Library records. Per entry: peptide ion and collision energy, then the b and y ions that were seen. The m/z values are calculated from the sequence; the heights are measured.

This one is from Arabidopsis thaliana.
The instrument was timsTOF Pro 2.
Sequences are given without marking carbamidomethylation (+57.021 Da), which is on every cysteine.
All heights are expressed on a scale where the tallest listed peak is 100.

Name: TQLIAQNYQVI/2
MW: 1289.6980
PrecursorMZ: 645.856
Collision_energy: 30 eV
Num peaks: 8
230.114 52 b2
343.198 100 b3
359.229 91 y3
456.282 36 b4
655.377 50 b6
769.420 44 b7
932.484 15 b8
1060.542 40 b9

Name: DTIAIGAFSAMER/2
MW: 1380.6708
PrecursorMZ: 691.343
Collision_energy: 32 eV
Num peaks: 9
330.166 91 b3
401.203 100 b4
514.287 91 b5
593.271 90 y5
740.340 94 y6
868.398 79 y8
981.482 97 y9
1052.519 44 y10
1165.603 53 y11

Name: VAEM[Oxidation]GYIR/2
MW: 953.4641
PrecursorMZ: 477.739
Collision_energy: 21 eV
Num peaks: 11
288.203 11 y2
300.155 23 b3
447.191 11 b4
451.266 8 y3
504.212 10 b5
508.288 87 y4
655.323 86 y5
667.276 10 b6
780.360 4 b7
784.366 100 y6
855.403 80 y7

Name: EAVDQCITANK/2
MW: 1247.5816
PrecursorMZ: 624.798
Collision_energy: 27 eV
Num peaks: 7
433.241 69 y4
546.325 79 y5
706.355 100 y6
816.356 53 b7
834.414 73 y7
949.441 44 y8
1048.509 33 y9

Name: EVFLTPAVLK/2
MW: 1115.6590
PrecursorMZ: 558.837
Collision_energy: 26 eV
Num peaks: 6
359.265 91 y3
527.355 75 y5
590.318 59 b5
628.403 100 y6
741.487 65 y7
888.555 89 y8

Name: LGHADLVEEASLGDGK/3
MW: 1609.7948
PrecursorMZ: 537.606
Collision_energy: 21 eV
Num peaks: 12
376.183 90 y4
482.740 96 b9^2
489.267 97 y5
561.775 74 b11^2
576.299 100 y6
607.320 95 b6
647.336 94 y7
706.388 73 b7
776.378 64 y8
835.431 72 b8
905.421 65 y9
964.473 41 b9

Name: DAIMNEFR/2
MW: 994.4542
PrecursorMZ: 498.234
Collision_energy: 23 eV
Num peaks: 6
300.155 35 b3
322.187 39 y2
451.230 30 y3
565.273 40 y4
696.313 100 y5
809.397 87 y6

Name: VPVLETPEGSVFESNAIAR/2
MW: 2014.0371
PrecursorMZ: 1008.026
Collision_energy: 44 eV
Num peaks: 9
296.197 73 b3
538.324 58 b5
639.371 58 b6
760.395 48 y7
907.463 62 y8
1009.520 100 b10
1279.628 43 y12
1376.680 55 y13
1477.728 45 y14

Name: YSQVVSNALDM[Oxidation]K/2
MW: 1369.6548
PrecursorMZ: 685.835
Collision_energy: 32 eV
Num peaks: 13
251.103 100 b2
294.148 35 y2
379.161 90 b3
409.175 29 y3
478.230 35 b4
522.259 72 y4
577.298 71 b5
593.296 45 y5
707.339 64 y6
794.371 68 y7
893.440 55 y8
992.508 41 y9
1207.599 6 y11